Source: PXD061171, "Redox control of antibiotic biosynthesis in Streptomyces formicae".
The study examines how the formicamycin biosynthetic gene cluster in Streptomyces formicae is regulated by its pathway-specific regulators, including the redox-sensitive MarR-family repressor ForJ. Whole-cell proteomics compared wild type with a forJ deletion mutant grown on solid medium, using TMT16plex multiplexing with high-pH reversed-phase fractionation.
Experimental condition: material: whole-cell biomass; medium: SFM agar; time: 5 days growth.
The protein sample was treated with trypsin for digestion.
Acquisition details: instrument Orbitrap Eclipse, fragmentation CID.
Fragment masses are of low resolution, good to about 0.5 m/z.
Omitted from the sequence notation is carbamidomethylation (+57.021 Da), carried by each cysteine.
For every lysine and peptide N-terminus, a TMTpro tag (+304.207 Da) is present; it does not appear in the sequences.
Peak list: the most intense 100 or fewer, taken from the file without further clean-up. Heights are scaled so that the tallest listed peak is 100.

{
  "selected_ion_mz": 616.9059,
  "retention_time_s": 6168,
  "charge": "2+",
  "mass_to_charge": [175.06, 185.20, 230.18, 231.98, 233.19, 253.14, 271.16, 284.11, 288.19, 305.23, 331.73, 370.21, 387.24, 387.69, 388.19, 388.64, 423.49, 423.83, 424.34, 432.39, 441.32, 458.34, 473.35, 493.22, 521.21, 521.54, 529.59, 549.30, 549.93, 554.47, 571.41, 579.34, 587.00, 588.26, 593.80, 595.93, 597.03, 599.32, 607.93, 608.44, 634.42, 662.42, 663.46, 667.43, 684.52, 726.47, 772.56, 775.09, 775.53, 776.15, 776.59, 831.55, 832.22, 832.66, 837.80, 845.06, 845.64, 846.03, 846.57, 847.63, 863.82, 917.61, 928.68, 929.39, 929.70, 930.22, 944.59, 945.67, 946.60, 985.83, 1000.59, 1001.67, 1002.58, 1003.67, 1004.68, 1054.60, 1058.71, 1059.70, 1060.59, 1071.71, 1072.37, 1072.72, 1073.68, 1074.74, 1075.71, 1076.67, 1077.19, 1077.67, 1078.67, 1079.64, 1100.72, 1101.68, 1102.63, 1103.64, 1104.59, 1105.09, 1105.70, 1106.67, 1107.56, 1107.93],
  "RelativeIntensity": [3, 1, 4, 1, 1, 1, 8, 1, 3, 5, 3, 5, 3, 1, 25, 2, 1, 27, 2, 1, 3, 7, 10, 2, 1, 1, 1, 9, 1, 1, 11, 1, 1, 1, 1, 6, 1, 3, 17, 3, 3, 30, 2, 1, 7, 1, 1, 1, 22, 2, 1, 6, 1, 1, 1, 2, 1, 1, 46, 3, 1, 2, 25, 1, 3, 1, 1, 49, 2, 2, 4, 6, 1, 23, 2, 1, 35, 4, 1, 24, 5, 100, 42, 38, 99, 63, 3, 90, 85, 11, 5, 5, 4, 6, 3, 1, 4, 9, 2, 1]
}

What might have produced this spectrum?
PFLLAVLR
ID confidence: secure, 99%

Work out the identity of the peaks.
945.67 [b6]; 846.57 [b5]; 1058.71 [b7]; 662.42 [b3]; 775.53 [b4]; 607.93 [precursor-H2O^2]; 571.41 [y5]; 549.30 [b2]; 271.16 [y2-NH3]; 458.34 [y4]; 684.52 [y6]; 831.55 [y7]; 370.21 [y3-NH3]; 1059.70 [b7 iso1]; 847.63 [b5 iso1]; 387.24 [y3]; 634.42 [a3]; 288.19 [y2]; 175.06 [y1]; 441.32 [y4-NH3]; 946.60 [b6 iso1]; 917.61 [a6]; 663.46 [b3 iso1]

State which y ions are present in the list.
y1, y2, y3, y4, y5, y6 and y7.

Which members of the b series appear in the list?
b2, b3, b4, b5, b6 and b7.

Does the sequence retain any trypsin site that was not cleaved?
No site was missed.